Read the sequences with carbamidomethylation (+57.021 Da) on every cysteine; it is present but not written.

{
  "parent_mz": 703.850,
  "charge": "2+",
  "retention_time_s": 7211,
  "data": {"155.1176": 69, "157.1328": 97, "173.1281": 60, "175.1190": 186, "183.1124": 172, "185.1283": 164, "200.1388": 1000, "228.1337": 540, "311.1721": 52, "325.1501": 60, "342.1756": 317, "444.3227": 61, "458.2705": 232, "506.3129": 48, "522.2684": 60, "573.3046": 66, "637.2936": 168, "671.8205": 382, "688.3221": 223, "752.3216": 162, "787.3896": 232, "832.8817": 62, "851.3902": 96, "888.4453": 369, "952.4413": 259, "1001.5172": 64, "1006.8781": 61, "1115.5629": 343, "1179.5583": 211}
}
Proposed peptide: NINLTVDDSLM(ox)R
Confidence in the match: 0.99
Theoretical neutral mass: 1405.6871 Da
Matched intensity: 71%
Cleavages seen: 8 of 11
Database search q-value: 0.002
Annotated peaks:
- y_1, 175.12
- y_4, 522.27
- y_5, 637.29
- y_6, 752.32
- y_7, 851.39
- y_8, 952.44
- y_10, 1179.56
- b_2, 228.13
- b_3, 342.18
- y_4-CH4SO, 458.27
- y_6-CH4SO, 688.32
- y_7-CH4SO, 787.39
- y_9-CH4SO, 1001.52
- y_10-CH4SO, 1115.56
- b_3-NH3, 325.15
- a_2, 200.14

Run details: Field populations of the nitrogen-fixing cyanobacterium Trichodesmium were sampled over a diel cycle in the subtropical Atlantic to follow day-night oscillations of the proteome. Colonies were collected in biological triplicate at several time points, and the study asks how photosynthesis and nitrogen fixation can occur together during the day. Recorded for this sample: organism: Trichodesmium; material: colonies of mixed morphology; setting: open ocean surface, subtropical Atlantic; extract: SDS protein extract, tryptic digest. The proteins underwent trypsin digestion. Note that the instrument was Q Exactive HF.